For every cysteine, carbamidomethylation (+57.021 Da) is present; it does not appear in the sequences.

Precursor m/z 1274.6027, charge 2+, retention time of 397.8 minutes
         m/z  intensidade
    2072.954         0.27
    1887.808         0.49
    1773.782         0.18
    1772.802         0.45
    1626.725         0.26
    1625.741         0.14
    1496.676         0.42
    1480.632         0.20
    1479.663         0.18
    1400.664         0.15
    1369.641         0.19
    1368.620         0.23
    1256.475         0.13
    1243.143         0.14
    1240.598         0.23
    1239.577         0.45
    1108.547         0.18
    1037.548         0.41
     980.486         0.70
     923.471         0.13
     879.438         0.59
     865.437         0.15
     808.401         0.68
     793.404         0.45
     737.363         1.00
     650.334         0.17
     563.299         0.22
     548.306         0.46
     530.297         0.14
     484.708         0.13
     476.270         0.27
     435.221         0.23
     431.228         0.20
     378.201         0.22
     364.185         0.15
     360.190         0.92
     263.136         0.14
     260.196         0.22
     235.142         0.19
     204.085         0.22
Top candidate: LTYVALDFEQEMQTAASSSSLEK
Assignment confidence: 90%
Mods: none
Molecular formula: C110H174N26O41S
Mass error: -5.6 ppm
Bond coverage: 16 of 22
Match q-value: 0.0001
Protein: Non-muscle actin 6.2 (TRIADDRAFT_63375, B3S5E4)
Location: 217-239
Observed mass: 2547.191 Da
Order taken from the database: L1-Y3, V4-A5, S20-K23
What each peak is: 476.270 y4, 563.299 y5, 650.334 y6, 737.363 y7, 808.401 y8, 879.438 y9, 980.486 y10, 1108.547 y11, 1239.577 y12, 1368.620 y13, 1496.676 y14, 1625.741 y15, 1772.802 y16, 1887.808 y17, 378.201 b3, 548.306 b5, 923.471 b8, 2072.954 b19, 1479.663 y14-NH3, 360.190 b3-H2O, 530.297 b5-H2O, 235.142 internal YV-CO, 263.136 internal YV, 364.185 internal TYV, 435.221 internal TYVA

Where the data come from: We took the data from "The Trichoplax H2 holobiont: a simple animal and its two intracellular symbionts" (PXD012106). Derived from Trichoplax sp. H2. Conditions of this sample: material: whole animals. Peptides were produced with trypsin as the protease. Mass spectrometer: Q Exactive. Fragmentation method: HCD.